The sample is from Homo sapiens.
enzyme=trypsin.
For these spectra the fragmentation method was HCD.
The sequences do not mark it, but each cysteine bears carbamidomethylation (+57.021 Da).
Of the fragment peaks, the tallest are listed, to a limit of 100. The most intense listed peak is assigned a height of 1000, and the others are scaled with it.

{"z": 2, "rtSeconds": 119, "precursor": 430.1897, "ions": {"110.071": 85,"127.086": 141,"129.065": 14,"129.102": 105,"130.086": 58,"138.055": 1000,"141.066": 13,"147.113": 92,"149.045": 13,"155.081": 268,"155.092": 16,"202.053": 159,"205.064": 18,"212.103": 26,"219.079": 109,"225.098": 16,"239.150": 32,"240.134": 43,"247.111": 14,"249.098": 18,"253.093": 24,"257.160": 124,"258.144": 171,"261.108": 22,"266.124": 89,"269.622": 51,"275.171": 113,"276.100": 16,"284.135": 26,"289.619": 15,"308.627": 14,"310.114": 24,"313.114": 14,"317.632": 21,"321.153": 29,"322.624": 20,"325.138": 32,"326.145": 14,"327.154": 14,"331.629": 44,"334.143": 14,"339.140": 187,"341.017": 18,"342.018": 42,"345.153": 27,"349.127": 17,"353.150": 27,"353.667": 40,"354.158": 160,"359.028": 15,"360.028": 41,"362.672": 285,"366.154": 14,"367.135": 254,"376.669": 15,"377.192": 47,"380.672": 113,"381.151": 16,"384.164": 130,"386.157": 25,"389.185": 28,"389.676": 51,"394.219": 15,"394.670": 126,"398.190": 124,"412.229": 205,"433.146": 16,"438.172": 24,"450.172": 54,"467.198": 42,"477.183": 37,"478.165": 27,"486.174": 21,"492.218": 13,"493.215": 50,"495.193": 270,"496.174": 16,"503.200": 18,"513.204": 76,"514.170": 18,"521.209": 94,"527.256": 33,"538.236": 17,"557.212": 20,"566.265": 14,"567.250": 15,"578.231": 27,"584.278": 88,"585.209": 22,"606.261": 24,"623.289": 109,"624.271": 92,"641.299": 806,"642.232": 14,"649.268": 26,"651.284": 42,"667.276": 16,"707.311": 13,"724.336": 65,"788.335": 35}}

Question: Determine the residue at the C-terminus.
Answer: Lysine, written K.

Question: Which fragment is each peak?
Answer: y1 +K at 147.113 | y2 +Q at 275.171 | y3 +H at 412.229 | y4 +D at 527.256 | y5 +G at 584.278 | y6 +G at 641.299 | y6^2 at 321.153 | y7 +M(ox) at 788.335 | y7^2 at 394.670 | b2 +AM(ox) at 219.079 | b3 +G at 276.100 | b6 +GDH at 585.209 | y1-18 at 129.102 | y1-17 at 130.086 | y2-18 at 257.160 | y2-17 at 258.144 | y3-18 at 394.219 | y5-18 at 566.265 | y5-17 at 567.250 | y6-18 at 623.289 | y6-17 at 624.271 | y7-64 at 724.336 | y7-64^2 at 362.672 | y7-17^2 at 386.157 | b2-64 at 155.081 | b3-64 at 212.103 | b6-64 at 521.209 | b7-64 at 649.268 | a6 at 557.212 | prec-64^2 at 398.190 | int GDH at 310.114 | int GGDH at 367.135 | int DHQ at 381.151 | int GDHQ at 438.172 | imm H at 110.071

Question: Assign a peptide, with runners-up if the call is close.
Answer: {"AM(ox)GGDHQK": "99%"}

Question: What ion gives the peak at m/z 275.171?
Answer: m/z 275.171 represents y2, namely the last 2 residues (QK), charge 1+.

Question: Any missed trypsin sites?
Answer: No.

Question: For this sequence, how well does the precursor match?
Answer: Calculated m/z: 430.1900; error: -0.6 ppm.